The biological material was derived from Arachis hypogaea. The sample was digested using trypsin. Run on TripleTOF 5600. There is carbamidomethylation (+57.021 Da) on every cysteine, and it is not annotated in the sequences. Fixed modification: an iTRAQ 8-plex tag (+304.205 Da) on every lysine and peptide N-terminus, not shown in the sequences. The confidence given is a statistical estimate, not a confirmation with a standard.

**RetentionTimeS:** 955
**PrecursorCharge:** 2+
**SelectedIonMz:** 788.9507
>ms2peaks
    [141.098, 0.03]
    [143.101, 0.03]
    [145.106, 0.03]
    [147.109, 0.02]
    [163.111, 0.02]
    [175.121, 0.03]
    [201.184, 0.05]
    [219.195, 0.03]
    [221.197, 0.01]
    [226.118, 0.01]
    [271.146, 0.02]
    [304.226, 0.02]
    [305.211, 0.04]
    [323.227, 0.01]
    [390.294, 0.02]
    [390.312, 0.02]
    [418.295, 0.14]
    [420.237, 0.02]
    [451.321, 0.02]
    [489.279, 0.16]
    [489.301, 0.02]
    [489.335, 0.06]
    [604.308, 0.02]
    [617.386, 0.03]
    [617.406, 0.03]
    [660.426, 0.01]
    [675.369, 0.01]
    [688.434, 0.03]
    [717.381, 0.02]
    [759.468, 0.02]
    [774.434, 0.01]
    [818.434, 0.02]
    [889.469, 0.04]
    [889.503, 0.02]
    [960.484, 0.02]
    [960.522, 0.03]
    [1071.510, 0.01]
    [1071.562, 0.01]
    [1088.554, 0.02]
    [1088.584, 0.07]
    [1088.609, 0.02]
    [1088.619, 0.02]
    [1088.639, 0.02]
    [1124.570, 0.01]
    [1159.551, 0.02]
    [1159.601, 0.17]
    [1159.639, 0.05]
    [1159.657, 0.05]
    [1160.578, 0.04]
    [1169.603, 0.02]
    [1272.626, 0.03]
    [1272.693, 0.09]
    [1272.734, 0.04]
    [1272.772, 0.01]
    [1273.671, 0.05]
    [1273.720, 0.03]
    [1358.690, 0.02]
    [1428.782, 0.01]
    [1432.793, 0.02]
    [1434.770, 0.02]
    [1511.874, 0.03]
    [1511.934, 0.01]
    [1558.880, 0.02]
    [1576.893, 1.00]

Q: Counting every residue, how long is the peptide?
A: It contains 12 residues.

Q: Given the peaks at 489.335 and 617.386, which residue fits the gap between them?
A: The observed gap, 128.051, agrees with the residue mass of glutamine (Q), 128.059.

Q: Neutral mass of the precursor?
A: 1575.887 Da, which is the difference m/z − 1.00728 multiplied by 2.

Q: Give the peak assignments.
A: 175.121 y1, 305.211 intact tag, 390.294 a1, 418.295 b1, 489.279 y4, 489.335 b2, 604.308 y5, 617.386 b3, 688.434 b4, 717.381 y6, 759.468 b5, 818.434 y7, 889.469 y8, 960.522 y9, 1071.562 y10-NH3, 1088.584 y10, 1088.619 b8, 1159.601 y11, 1576.893 precursor

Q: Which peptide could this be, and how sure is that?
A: IAQAATIDVQSR - 0.99

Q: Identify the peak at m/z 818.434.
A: m/z 818.434 represents y7, namely the last 7 residues (TIDVQSR), charge 1+.

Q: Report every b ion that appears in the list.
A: b1, b2, b3, b4, b5 and b8.

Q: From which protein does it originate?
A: Survival of motor neuron-related-splicing factor 30 (Ahy_B01g056279, A0A445AYI5), residues 215 to 226 (other genes whose proteins hold it: 1).